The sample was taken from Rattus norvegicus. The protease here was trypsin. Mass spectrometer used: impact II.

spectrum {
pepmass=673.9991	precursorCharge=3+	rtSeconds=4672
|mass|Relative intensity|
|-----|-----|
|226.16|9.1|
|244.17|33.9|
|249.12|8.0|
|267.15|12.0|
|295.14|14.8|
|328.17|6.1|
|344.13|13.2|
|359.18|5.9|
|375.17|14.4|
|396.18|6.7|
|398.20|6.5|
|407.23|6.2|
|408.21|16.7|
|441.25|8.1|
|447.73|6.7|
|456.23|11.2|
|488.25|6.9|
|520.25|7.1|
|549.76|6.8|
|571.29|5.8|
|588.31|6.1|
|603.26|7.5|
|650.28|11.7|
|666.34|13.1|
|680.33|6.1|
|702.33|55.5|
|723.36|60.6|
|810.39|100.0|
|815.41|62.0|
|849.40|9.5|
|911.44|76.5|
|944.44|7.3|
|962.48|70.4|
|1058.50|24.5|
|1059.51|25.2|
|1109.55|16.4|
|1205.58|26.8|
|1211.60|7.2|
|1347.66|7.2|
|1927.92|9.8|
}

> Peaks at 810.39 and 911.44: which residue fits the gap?
The spacing comes out at 101.05. That corresponds to threonine (T), residue mass 101.05.

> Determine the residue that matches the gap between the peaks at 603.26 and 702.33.
The gap comes to 99.07. The residue that fits is valine (V), residue mass 99.07.

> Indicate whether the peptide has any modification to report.
No, there is none to report.

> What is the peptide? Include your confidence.
MKDPMVIFFTSGTTGYPK (99%)

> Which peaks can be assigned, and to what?
226.16	y2-H2O
244.17	y2
249.12	internal FT
295.14	internal FF
328.17	internal PMV
344.13	internal DPM
375.17	b3
407.23	y3
408.21	b7++
441.25	internal PMVI
456.23	y9++
603.26	b5
666.34	y6
702.33	b6
723.36	y7
810.39	y8
815.41	b7
911.44	y9
962.48	b8
1058.50	y10
1059.51	y10 isotope
1109.55	b9
1205.58	y11

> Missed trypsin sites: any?
Missed after K2; count 1.